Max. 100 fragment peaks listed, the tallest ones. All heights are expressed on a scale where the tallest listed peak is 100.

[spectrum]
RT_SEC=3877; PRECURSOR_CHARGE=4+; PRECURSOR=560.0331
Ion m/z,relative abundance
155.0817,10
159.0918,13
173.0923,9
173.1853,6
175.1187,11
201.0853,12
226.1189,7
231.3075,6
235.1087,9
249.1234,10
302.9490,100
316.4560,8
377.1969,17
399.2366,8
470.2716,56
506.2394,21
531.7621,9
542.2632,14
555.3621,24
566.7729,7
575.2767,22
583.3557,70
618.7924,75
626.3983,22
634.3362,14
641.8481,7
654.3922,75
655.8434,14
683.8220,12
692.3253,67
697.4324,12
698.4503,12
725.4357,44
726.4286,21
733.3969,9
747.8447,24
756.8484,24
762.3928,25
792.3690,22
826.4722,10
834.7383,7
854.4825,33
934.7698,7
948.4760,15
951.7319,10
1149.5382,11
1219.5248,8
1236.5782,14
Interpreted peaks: y1 +R at 175.1187, y3 +AM at 377.1969, y4 +E at 506.2394, y5 +K at 634.3362, y6 +Q at 762.3928, y7 +W at 948.4760, y8++ +N at 531.7621, y9 +S at 1149.5382, y9++ at 575.2767, y10 +S at 1236.5782, y10++ at 618.7924, y11++ +F at 692.3253, y12++ +E at 756.8484, y13++ +A at 792.3690, b3 +RLE at 399.2366, b4 +A at 470.2716, b5 +L at 583.3557, b6 +A at 654.3922, b7 +A at 725.4357, y12-H2O++ at 747.8447, a5 at 555.3621, a6 at 626.3983, a7 at 697.4324, EA-CO internal at 173.0923, EA internal at 201.0853, FS internal at 235.1087, Imm-W at 159.0918
Matches: {"RLEALAAEFSSNWQKEAMR": "99%"}
Monoisotopic mass: 2236.1059 Da
Matched intensity: 69%
Organism: Homo sapiens
Residues whose order the peaks leave open: R1-E3, A17-M18

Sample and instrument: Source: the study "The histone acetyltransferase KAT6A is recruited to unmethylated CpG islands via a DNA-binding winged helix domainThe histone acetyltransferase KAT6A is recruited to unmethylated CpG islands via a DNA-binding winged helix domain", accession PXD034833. Origin (species): Homo sapiens. The sample: strain: HEK293; material: cells; extract: FLAG immunoprecipitation. Protease used: trypsin. Fragment spectra were generated by HCD and measured on Q Exactive HF.